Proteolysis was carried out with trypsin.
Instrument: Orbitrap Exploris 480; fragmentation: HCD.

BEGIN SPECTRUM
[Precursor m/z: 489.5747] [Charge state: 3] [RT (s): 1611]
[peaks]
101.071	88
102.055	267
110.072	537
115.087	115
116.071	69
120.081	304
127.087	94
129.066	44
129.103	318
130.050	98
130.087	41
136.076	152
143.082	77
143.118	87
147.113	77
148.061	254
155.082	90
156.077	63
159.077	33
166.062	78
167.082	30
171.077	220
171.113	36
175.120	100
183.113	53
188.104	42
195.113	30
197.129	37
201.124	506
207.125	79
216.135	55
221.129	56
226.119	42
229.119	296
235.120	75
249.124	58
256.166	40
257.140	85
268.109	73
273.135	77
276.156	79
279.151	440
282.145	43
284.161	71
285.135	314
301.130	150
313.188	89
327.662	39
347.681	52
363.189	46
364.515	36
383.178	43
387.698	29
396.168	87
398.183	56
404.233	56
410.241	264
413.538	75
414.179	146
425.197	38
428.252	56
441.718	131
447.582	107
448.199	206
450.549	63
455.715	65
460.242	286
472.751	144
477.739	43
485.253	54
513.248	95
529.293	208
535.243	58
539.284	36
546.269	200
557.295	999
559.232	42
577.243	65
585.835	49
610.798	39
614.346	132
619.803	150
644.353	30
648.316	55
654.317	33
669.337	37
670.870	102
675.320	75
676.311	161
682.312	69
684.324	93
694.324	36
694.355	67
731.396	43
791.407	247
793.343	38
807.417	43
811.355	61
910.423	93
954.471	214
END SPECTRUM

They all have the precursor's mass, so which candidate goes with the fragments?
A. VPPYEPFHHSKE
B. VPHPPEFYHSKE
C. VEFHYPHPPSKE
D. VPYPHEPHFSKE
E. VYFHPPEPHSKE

C, VEFHYPHPPSKE.

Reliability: confident, 99%
Assignments:
* 148.061 = y1
* 276.156 = y2
* 363.189 = y3
* 460.242 = y4
* 557.295 = y5
* 279.151 = y5²⁺
* 694.355 = y6
* 347.681 = y6²⁺
* 791.407 = y7
* 954.471 = y8
* 477.739 = y8²⁺
* 546.269 = y9²⁺
* 364.515 = y9³⁺
* 619.803 = y10²⁺
* 413.538 = y10³⁺
* 684.324 = y11²⁺
* 229.119 = b2
* 513.248 = b4
* 676.311 = b5
* 910.423 = b7
* 455.715 = b7²⁺
* 130.050 = y1-H2O
* 539.284 = y5-H2O
* 387.698 = y7-NH3²⁺
* 610.798 = y10-H2O²⁺
* 675.320 = y11-H2O²⁺
* 201.124 = a2
* 485.253 = a4
* 648.316 = a5
* 195.113 = int. PP
* 207.125 = int. PH-CO
* 216.135 = int. SK
* 235.120 = int. PH
* 257.140 = int. FH-CO
* 273.135 = int. HY-CO
* 282.145 = int. PPS
* 285.135 = int. FH
* 301.130 = int. HY
* 313.188 = int. PSK
* 396.168 = int. EFH-H2O
* 398.183 = int. HYP
* 410.241 = int. PPSK
* 414.179 = int. EFH
* 448.199 = int. FHY
* 535.243 = int. HYPH
* 577.243 = int. EFHY
* 644.353 = int. PHPPSK
* 102.055 = imm E
* 110.072 = imm H
* 120.081 = imm F
* 136.076 = imm Y